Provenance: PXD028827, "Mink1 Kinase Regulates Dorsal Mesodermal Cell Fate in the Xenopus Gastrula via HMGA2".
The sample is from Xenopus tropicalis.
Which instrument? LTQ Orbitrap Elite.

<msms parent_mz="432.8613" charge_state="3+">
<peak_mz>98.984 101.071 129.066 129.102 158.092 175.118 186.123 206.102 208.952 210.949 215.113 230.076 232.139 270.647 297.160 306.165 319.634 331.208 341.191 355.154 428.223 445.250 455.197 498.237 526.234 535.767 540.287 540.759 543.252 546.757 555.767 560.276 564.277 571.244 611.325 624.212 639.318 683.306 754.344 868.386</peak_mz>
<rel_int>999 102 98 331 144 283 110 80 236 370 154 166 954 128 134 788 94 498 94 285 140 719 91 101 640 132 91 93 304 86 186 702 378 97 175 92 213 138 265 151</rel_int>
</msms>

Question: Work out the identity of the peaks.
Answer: [(101.07, "a2+"), (129.07, "b2+"), (158.09, "y1-NH3+"), (175.12, "y1+"), (215.11, "y2-NH3+"), (230.08, "int(DN)"), (232.14, "y2+"), (331.21, "y3+"), (428.22, "y4-NH3+"), (445.25, "y4+"), (526.23, "b6-H3PO4+"), (535.77, "y10-H3PO4++"), (543.25, "y5-NH3+"), (560.28, "y5+"), (564.28, "y11-H3PO4++"), (624.21, "b6+"), (639.32, "b7-H3PO4+"), (754.34, "b8-H3PO4+"), (868.39, "b9-H3PO4+")]

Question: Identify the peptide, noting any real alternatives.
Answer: AGS[+79.9663]RDGLDNVGR
Estimated confidence: 0.99

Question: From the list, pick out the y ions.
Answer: y1, y2, y3, y4 and y5.

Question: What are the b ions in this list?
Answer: b2 and b6.

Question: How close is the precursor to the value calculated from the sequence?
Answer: With a calculated m/z of 432.8613, the error comes to +0.1 ppm.